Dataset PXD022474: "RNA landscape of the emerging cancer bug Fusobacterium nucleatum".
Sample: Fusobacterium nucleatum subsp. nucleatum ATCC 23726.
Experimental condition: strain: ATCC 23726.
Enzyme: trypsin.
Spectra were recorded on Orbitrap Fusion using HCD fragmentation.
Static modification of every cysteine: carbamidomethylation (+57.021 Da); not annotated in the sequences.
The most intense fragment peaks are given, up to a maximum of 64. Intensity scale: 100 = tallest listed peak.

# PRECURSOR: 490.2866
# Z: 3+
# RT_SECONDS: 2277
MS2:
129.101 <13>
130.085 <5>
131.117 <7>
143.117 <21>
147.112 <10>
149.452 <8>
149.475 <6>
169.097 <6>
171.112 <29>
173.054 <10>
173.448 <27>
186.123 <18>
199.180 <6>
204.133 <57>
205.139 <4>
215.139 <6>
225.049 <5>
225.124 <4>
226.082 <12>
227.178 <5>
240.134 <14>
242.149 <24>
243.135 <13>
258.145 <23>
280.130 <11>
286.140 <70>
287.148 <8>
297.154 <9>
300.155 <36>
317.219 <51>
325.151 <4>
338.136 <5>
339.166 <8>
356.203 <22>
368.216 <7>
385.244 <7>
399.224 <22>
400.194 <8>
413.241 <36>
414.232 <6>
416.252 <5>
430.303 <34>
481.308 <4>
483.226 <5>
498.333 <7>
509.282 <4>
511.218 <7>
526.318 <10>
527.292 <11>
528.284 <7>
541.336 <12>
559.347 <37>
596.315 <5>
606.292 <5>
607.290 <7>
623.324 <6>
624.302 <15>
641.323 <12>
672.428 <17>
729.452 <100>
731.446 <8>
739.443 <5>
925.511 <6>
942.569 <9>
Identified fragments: y1 +K 147.112, y2 +G 204.133, y3 +L 317.219, y4 +L 430.303, y5 +E 559.347, y6 +L 672.428, y7 +G 729.452, y9 +NV 942.569, b2 +DG 173.054, b3 +I 286.140, b4 +L 399.224, b5 +Q 527.292, b6 +N 641.323, y1-H2O 129.101, y1-NH3 130.085, y2-H2O 186.123, y5-H2O 541.336, b5-H2O 509.282, b6-H2O 623.324, b6-NH3 624.302, a3 258.145, GI-CO internal 143.117, GI internal 171.112, IL-CO internal 199.180, LE-CO internal 215.139, LE-H2O internal 225.124, IL internal 227.178, LQ internal 242.149, LE internal 243.135, GLE internal 300.155, GLEL internal 413.241, y2 isotope 205.139
Shortlist:
* DGILQNVGLELLGK (0.99)
Theoretical neutral mass: 1467.8297 Da; Precursor mass error: +5.6 ppm; Explained intensity: 74%; Backbone bonds with an ion: 12 of 13; Source protein: Electron transfer flavoprotein FAD-binding domain protein (etfA, D5RDU7); Location: 17-30; Species: Fusobacterium nucleatum; Order taken from the database: D1-G2